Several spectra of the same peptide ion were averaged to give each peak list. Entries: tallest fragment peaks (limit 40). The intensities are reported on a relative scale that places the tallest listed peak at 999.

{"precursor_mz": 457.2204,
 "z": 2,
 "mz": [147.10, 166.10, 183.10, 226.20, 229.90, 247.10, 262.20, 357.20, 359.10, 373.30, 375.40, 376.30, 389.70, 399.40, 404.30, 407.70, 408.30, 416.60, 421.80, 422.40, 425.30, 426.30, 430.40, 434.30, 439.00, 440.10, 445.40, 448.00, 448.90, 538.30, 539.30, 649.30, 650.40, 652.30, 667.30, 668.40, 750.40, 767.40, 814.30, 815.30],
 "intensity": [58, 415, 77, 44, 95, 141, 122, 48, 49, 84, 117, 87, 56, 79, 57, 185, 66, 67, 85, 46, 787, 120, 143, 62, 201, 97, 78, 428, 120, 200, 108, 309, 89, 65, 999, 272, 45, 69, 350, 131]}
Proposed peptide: VM[Oxidation]EYIDK (prob. 99%)
PTMs: oxidation on M2 | Chemical formula: C40H64N8O14S | Protein match: Probable clathrin heavy chain (chc1, Q10161) | Protein's organism: Schizosaccharomyces pombe
Peak assignments: y1 147.10; b2 247.10; y2 262.20; y3-H2O 357.20; y3 375.40; y6++ 407.70; p-H2O++ 448.00; y4 538.30; b5 652.30; y5 667.30; y5 isotope 668.40; b6 767.40; y6 814.30; y6 isotope 815.30

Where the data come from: The sample under study is from Schizosaccharomyces pombe. MS2 fragmentation method: CID. Fragment tolerance: 0.5 m/z.